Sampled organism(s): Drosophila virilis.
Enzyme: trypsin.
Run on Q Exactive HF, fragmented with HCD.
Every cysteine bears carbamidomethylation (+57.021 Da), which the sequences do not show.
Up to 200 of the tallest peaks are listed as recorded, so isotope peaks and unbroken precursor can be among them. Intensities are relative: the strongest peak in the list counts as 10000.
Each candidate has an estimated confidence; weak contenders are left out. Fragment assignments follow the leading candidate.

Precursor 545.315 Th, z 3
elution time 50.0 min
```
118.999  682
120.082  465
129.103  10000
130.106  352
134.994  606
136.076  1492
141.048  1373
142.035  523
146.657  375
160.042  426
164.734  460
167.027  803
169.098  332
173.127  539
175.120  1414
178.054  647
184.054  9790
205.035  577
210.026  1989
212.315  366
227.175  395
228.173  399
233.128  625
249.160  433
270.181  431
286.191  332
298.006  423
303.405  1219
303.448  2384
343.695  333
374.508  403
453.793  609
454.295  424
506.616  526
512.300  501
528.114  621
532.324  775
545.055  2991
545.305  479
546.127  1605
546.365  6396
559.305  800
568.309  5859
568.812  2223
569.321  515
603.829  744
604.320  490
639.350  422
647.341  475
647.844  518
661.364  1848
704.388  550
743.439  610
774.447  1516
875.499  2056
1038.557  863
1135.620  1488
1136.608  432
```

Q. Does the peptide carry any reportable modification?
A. No, none to report.

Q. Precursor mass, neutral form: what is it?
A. It is 1632.923 Da, since (m/z − 1.00728) × 3 gives that value.

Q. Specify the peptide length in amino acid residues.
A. The peptide is 14 residues long.

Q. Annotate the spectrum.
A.
* 568.309 = y9++
* 568.812 = y9++ isotope
* 875.499 = y7
* 661.364 = y5
* 774.447 = y6
* 136.076 = imm. Y
* 1135.620 = y9
* 175.120 = y1
* 1038.557 = y8
* 559.305 = y9-H2O++
* 532.324 = y4
* 603.829 = y10++
* 647.844 = y11++ isotope
* 647.341 = y11++
* 228.173 = b2
* 286.191 = y2-NH3

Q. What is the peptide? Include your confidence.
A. VKLSAPYTLEQTKR - 99%